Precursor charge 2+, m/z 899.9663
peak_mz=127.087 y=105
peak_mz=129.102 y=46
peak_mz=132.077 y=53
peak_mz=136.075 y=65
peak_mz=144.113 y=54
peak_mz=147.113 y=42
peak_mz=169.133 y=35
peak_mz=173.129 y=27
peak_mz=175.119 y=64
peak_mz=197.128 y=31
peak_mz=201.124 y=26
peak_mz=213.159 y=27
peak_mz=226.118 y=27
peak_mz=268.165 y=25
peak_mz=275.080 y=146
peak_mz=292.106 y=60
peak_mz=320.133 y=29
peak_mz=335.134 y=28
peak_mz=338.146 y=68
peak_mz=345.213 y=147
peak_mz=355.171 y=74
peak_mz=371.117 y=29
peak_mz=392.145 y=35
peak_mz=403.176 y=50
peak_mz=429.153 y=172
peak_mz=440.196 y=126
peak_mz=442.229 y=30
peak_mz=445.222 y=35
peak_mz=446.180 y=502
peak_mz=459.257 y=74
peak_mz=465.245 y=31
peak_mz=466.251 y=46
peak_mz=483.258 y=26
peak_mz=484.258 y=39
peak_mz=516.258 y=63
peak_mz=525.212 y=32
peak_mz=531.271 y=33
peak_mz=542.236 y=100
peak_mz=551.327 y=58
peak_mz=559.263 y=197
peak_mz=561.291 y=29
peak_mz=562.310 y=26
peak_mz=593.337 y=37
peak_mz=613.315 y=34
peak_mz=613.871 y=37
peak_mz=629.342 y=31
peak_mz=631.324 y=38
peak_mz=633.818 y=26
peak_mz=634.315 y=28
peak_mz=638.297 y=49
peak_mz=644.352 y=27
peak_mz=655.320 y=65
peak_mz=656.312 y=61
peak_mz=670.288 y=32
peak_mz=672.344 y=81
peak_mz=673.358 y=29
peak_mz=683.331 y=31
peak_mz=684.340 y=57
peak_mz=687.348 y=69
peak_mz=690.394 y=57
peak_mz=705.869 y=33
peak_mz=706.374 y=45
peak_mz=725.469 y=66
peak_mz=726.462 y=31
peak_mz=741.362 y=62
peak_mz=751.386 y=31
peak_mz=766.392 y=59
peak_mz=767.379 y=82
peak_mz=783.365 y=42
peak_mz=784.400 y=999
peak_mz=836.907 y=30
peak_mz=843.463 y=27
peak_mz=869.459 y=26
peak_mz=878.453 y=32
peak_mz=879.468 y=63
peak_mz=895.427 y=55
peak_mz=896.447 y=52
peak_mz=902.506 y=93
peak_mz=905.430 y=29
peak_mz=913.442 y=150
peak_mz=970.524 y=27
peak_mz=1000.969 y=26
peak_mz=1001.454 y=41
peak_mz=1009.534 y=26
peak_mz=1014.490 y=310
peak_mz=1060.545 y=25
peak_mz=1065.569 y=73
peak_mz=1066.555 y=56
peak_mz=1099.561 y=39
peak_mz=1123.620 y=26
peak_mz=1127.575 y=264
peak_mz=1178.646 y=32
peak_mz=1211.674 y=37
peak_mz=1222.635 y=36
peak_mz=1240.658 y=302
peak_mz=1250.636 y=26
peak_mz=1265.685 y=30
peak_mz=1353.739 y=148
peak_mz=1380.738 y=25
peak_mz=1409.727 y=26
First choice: (carb)-NC(cam)KILLTEPPMNPTK (prob. 75%); NC(cam)K(carb)ILLTEPPMNPTK (prob. 20%)
Measured neutral mass: 1797.918 Da
Peak identities (best match): 129.102 y1-H2O, 147.113 y1, 345.213 y3, 429.153 b3-NH3, 440.196 internal PPMN, 442.229 y4-NH3, 446.180 b3, 459.257 y4, 531.271 a4, 542.236 b4-NH3, 559.263 b4, 638.297 internal PPMNPT, 644.352 a5, 655.320 b5-NH3, 672.344 b5, 687.348 y6, 766.392 y7-H2O, 767.379 y7-NH3, 784.400 y7, 869.459 b7-NH3, 895.427 y8-H2O, 913.442 y8, 1014.490 y9, 1127.575 y10, 1240.658 y11, 1353.739 y12

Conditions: Sample origin: Homo sapiens. enzyme=trypsin. Fragmented using HCD.